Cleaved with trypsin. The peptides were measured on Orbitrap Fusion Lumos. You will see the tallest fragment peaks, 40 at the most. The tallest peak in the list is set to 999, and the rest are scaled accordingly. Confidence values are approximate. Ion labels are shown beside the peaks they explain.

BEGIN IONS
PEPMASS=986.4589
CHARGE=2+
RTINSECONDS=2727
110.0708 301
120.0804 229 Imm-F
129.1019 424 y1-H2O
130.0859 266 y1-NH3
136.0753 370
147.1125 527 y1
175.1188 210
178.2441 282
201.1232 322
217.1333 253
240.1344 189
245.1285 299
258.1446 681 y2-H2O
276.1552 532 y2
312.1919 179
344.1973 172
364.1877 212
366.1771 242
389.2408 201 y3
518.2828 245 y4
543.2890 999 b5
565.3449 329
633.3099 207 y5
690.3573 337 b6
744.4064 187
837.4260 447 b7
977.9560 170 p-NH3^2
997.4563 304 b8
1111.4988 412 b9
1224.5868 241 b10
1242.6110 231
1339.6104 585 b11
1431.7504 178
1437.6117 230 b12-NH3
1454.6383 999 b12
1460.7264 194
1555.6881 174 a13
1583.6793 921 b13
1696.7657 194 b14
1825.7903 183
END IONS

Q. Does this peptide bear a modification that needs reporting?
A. Yes. Modification(s): carbamidomethylation on C8.

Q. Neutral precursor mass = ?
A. 1970.903 Da; that is (m/z − 1.00728) times 2.

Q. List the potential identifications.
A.
- RTGIDFFC[+57.0215]NLDDEIEK, 0.99

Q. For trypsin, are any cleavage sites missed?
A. The number of missed sites is 1: after R1.

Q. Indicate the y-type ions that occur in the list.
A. y1, y2, y3, y4 and y5.

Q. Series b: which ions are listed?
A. b5, b6, b7, b8, b9, b10, b11, b12, b13 and b14.